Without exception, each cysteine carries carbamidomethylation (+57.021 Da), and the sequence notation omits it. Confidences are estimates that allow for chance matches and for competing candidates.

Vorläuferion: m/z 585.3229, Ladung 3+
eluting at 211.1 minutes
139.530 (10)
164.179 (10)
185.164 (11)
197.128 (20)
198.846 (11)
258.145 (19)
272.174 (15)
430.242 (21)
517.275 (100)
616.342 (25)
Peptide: DGLPVMALVELVSSAPR
How sure: fairly high, 90%
Next best: n/a
Formula: C77H132N20O24S
Calculated monoisotopic mass: 1752.9444 Da
Matched intensity: 83%
Bond coverage: 4 of 16
Order not fixed by the main ion series: D1-L11, S14-A15, P16-R17
Peak labels:
- 197.128: PV internal
- 258.145: a3+
- 272.174: y2+
- 430.242: y4+
- 517.275: y5+
- 616.342: y6+

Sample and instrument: Sample details: organism: Thalassiosira pseudonana; strain: CCMP1335; material: whole cells; treatment: zinc added (no cobalt); time: log phase; medium: EDTA-buffered trace metal seawater medium. The digestion used trypsin. The mass spectrometer was Q Exactive.